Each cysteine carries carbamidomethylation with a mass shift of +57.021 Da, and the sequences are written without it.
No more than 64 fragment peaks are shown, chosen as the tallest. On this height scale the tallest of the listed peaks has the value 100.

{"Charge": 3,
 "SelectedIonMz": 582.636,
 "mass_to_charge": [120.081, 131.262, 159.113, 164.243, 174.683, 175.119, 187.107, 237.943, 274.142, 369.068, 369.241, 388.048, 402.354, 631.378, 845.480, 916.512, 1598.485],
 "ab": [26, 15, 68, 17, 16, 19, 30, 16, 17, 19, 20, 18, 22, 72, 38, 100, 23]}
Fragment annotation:
m/z 159.11: a_2
m/z 175.12: y_1
m/z 187.11: b_2
m/z 274.14: b_3
m/z 631.38: y_5
m/z 845.48: y_7
m/z 916.51: y_8
Likeliest peptide: SVSVEGDGVADVETLLR [high]
Modifications: none
Calculated monoisotopic mass: 1744.8843 Da
Matched intensity: 64%
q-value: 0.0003
Neutral mass: 1744.886 Da
Stretches of unproven order: S1-V2, V4-V9, D11-V12, E13-L16

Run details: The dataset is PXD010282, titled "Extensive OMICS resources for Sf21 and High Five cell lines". Organisms in this study: Spodoptera frugiperda and Trichoplusia ni. Recorded for this sample: strain: High Five; material: cells; extract: tryptic peptides, high pH reversed-phase prefractionated; method: MaxQuant Andromeda peak list, HCD FTMS. Proteins were cut into peptides with trypsin. Processing: isotope clusters collapsed and converted to charge 1; other peaks left as measured.